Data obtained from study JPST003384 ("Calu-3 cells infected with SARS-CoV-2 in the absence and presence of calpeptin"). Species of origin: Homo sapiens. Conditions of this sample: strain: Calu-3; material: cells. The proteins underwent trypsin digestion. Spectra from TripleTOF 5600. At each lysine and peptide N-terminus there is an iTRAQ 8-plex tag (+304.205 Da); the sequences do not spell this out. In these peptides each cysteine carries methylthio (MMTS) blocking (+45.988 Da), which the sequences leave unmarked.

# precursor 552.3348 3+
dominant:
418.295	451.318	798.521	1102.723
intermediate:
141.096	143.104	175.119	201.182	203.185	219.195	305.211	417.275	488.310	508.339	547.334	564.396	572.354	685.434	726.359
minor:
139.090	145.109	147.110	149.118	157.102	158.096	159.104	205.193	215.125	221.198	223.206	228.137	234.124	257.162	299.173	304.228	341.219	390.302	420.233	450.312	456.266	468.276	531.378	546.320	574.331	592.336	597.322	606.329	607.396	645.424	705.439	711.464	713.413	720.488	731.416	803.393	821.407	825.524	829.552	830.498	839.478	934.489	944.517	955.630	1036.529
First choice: IEPSVNFLK (confidence 99%)
Formula: C63[13C]14H127N17[15N]2O20; Calculated monoisotopic mass: 1653.9915 Da; Precursor mass error: -5.4 ppm; Cleavages seen: 7 of 8; Source protein: Vesicular integral-membrane protein VIP36 (LMAN2, Q12907); Residues: 292-300; Order taken from the database: P3-S4
Fragment ions: [(418.295, "b1"), (451.318, "y1"), (547.334, "b2"), (564.396, "y2"), (305.211, "intact tag"), (713.413, "b4-H2O"), (546.320, "y7-NH3²⁺"), (830.498, "b5"), (731.416, "b4"), (944.517, "b6"), (825.524, "y4"), (711.464, "y3"), (390.302, "a1")]